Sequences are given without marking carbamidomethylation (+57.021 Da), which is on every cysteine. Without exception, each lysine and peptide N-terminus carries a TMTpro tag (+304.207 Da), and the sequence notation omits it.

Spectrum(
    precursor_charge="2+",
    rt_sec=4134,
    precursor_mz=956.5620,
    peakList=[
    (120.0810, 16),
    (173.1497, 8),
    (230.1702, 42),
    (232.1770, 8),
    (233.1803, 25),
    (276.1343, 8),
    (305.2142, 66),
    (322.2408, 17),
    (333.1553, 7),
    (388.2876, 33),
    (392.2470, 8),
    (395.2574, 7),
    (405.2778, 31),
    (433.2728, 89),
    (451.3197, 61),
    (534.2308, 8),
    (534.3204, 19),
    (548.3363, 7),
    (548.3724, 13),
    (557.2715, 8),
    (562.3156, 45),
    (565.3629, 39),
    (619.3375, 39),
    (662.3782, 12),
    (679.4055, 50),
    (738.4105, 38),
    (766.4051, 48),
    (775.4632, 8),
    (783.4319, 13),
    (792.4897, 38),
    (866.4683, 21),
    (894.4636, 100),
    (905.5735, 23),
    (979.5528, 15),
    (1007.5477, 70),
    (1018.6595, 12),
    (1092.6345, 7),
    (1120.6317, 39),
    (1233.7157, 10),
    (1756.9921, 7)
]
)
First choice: QEGFQLLLNNK
P(correct): 99%
Competing matches: none found
Mods: only the fixed ones
Molecular formula: C74[13C]14H144N18[15N]4O24
Cleavages seen: 10 of 10
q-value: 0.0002
From protein: Regulator of microtubule dynamics protein 3 (Rmdn3, Q66H15)
Position in protein: 258-268
Species: Rattus norvegicus
Stretches of unproven order: none
Annotated peaks: 120.0810 -> imm. F, 276.1343 -> int. FQ, 305.2142 -> whole tag, 333.1553 -> int. GFQ, 405.2778 -> a1, 433.2728 -> b1, 451.3197 -> y1, 534.3204 -> a2, 548.3363 -> y2-17, 562.3156 -> b2, 565.3629 -> y2, 619.3375 -> b3, 662.3782 -> y3-17, 679.4055 -> y3, 738.4105 -> a4, 766.4051 -> b4, 775.4632 -> y4-17, 792.4897 -> y4, 866.4683 -> a5, 894.4636 -> b5, 905.5735 -> y5, 979.5528 -> a6, 1007.5477 -> b6, 1018.6595 -> y6, 1092.6345 -> a7, 1120.6317 -> b7, 1233.7157 -> b8

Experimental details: The sample material stems from Rattus norvegicus. Conditions of this sample: material: whole brain. Digestion of the proteins employed trypsin. The instrument was Orbitrap Fusion, and the fragmentation method was HCD.